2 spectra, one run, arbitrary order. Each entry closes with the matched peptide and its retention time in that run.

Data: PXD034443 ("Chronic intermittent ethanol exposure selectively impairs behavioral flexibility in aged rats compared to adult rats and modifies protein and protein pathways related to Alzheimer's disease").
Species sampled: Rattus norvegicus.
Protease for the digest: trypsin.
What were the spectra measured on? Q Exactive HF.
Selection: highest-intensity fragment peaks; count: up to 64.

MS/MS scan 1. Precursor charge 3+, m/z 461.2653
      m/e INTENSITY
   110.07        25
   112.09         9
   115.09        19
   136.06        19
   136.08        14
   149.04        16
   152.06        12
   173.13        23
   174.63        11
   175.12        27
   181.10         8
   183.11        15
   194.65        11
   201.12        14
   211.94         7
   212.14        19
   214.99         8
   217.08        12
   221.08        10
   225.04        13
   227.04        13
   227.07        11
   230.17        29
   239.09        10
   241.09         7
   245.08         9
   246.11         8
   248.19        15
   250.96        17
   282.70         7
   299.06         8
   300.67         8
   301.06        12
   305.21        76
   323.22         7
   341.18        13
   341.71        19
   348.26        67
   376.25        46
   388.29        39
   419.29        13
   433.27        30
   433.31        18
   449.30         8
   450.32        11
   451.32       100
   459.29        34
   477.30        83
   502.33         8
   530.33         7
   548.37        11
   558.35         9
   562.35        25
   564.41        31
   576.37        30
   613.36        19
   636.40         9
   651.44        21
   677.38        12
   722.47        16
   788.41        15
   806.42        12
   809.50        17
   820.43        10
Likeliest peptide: [+304.2071]-ATVEDE[-18.0106]K[+304.2071]
Estimated confidence: 85%
Peak annotations: y1 451.32, b2 477.30, tag ion 305.21, a1 348.26, b1 376.25, b2-H2O 459.29, b3 576.37, y2 562.35, y1-H2O 433.31, y4-H2O 788.41, y3 677.38, y4 806.42, a3 548.37, b5 820.43, b3-H2O 558.35, a2 449.30
Recorded at 45.3 min

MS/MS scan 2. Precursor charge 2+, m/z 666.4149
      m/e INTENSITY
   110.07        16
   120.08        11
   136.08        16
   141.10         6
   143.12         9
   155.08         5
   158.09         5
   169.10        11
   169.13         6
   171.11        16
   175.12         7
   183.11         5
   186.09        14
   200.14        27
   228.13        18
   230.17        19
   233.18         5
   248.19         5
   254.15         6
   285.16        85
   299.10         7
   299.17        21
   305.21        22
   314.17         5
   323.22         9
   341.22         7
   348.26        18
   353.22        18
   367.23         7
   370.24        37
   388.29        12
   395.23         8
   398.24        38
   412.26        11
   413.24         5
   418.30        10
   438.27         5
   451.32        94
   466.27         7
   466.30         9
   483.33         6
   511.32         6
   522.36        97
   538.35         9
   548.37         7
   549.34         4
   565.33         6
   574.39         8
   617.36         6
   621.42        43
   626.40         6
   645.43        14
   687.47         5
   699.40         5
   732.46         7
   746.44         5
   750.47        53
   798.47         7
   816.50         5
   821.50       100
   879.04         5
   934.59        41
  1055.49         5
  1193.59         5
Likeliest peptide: VANIIAEVAK[+304.2071]
Estimated confidence: 99%
Peak annotations: y5 821.50, y2 522.36, y1 451.32, b3 285.16, y4 750.47, y3 621.42, y6 934.59, b4 398.24, a4 370.24, int. NI-CO 200.14, tag ion 305.21, int. ANI 299.17, int. NI 228.13, b2 171.11, int. AN 186.09, int. ANII 412.26, a2 143.12, y4-H2O 732.46, int. NII 341.22, a5 483.33, b6-NH3 565.33, b5 511.32, int. IAE 314.17, int. IAEV 413.24, int. AN-CO 158.09
Recorded at 82.5 min